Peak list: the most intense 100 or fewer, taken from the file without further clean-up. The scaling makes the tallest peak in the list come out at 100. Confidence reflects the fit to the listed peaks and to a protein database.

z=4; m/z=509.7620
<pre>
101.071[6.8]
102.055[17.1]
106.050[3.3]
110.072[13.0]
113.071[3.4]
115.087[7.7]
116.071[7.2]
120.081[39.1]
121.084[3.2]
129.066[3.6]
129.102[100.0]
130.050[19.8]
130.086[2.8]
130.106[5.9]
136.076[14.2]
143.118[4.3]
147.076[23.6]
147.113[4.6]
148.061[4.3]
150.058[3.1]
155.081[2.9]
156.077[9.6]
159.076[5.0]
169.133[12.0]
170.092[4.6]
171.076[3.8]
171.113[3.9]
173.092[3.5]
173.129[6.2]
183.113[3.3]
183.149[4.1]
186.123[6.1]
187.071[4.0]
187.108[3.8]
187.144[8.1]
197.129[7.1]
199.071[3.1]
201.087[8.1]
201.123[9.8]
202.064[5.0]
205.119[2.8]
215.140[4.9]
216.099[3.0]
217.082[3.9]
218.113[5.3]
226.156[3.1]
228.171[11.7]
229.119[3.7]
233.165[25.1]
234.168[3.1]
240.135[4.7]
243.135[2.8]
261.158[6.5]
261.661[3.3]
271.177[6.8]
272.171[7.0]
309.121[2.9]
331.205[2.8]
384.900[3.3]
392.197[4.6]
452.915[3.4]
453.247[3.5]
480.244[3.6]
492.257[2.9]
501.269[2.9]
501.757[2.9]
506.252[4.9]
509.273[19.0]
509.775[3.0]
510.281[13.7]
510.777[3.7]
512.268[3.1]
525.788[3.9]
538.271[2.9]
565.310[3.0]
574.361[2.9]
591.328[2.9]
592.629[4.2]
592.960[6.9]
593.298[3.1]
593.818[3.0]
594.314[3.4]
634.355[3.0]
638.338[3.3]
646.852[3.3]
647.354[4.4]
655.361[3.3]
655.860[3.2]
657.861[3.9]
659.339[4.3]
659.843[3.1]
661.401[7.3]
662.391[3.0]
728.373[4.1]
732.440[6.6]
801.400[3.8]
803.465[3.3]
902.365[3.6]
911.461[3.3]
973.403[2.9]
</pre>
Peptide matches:
1) FLYASHGAADEAAASGKKGGK (90%)
Mods: none; Molecular formula: C89H138N26O29; Intensity explained: 43%; Cleavages seen: 9 of 20; Order not shown by the fragments: F1-L2, A4-H6, G7-A12, G16-K18
Fragment matches: y1-H2O at 129.102 | imm. F at 120.081 | a2 at 233.165 | imm. E at 102.055 | imm. Y at 136.076 | imm. H at 110.072 | y7 at 661.401 | b18+++ isotope at 592.960 | y8 at 732.440 | b2 at 261.158 | y2-H2O at 186.123 | y1-H2O isotope at 130.106 | y1 at 147.113 | y15++ at 659.339 | b18+++ at 592.629 | y2-NH3 at 187.108 | y9 at 803.465 | imm. F isotope at 121.084 | a2 isotope at 234.168 | y15++ isotope at 659.843 | b18+++ 2nd isotope at 593.298 | internal ASG at 216.099 | y6 at 574.361 | y18+++ at 538.271 | y1-NH3 at 130.086 | y7++ at 331.205

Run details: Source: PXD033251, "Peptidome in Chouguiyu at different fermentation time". Sample organism: Siniperca chuatsi. These are peptides measured without any protease digest. Note that the data were acquired on Q Exactive HF with HCD fragmentation.